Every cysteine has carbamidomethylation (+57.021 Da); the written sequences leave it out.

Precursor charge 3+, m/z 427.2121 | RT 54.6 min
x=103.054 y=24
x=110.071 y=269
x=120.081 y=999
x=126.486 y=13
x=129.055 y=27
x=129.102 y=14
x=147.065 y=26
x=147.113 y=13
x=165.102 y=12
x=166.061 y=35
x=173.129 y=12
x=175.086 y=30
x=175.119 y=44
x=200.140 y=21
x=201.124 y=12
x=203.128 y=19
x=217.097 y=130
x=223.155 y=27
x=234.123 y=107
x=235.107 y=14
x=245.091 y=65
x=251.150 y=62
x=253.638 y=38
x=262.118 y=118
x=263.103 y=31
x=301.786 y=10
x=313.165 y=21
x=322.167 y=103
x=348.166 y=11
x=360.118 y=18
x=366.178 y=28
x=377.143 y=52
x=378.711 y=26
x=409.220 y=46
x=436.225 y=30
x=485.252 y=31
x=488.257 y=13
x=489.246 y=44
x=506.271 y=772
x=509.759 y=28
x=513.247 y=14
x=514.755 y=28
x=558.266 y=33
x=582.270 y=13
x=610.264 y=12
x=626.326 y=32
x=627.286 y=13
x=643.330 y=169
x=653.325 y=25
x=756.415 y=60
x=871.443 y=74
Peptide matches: {"FNFDIHPSFR": "99%"}
Calculated mass: 1278.6146 Da; Matched intensity: 88%; Backbone bonds with an ion: 7 of 9; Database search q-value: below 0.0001; Protein match: Actin-related protein 4 (SMACR_05805, A0A8S8ZLA6); Protein positions: 268-277; Protein's organism: Sordaria macrospora; Precursor neutral mass: 1278.614 Da
Peaks accounted for: 110.07 [immonium H]; 120.08 [immonium F]; 175.12 [y1]; 217.10 [internal SF-H2O]; 223.16 [internal IH-CO]; 234.12 [a2]; 235.11 [internal SF]; 245.09 [b2-NH3]; 251.15 [internal IH]; 253.64 [y4²⁺]; 262.12 [b2]; 263.10 [internal FD]; 313.17 [y5-H2O²⁺]; 322.17 [y5²⁺]; 366.18 [internal DIH]; 377.14 [internal NFD]; 378.71 [y6²⁺]; 409.22 [y3]; 436.23 [y7²⁺]; 488.26 [y4-H2O]; 489.25 [y4-NH3]; 506.27 [y4]; 509.76 [y8²⁺]; 513.25 [internal FDIH]; 558.27 [y9-NH3²⁺]; 643.33 [y5]; 756.42 [y6]; 871.44 [y7]

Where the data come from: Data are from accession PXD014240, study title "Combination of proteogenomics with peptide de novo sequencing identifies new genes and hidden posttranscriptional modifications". This sample is of Sordaria macrospora origin. Recorded for this sample: strain: R19027 (wild type); genotype: wild type; genome: PRJNA391581; material: mycelium; time: 7 days; medium: BMM liquid medium; method: trypsin digestion, pH 8. The enzyme used for digestion was trypsin.